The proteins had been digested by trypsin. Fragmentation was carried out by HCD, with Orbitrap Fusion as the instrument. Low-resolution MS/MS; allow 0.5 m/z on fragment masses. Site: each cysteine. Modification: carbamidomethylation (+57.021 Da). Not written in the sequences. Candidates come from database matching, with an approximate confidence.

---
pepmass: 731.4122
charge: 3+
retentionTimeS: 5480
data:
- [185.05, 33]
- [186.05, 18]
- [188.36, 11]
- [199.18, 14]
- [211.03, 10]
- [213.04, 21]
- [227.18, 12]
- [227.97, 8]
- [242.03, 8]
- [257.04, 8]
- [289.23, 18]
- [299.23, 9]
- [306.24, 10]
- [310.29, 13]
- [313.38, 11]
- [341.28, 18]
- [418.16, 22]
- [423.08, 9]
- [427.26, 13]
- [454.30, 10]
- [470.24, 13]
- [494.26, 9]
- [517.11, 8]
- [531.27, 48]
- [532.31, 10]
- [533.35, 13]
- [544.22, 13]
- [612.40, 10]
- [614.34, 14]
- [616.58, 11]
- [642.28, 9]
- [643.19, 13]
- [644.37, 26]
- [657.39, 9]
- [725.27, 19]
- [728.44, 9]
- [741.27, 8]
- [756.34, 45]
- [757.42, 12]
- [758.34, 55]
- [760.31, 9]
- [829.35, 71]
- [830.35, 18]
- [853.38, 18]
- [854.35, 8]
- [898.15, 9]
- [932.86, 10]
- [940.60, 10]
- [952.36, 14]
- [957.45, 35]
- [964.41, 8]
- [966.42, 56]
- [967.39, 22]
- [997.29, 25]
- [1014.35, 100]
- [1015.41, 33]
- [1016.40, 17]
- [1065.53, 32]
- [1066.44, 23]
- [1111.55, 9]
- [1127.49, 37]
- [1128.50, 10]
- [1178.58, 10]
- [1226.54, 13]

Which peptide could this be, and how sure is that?
- VIGAICAAPIVLGQANIIENR | high

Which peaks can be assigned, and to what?
a2 185.05, b2 213.04, a3 242.03, y2 289.23, b4 341.28, y3 418.16, b5 454.30, y4 531.27, y4+i 532.31, b11^2 533.35, b6 or y11^2 614.34, y5 644.37, b8 756.34, b8+i 757.42, y6 758.34, y7 829.35, y7+i 830.35, b9 853.38, b9+i 854.35, y8 957.45, b10 966.42, b10+i 967.39, y9 1014.35, y9+i 1015.41, b11 1065.53, b11+i 1066.44, y10 1127.49, y10+i 1128.50, b12 1178.58, y11 1226.54

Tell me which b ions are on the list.
b2, b4, b5, b8, b9, b10, b11 and b12.

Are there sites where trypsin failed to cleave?
None were missed.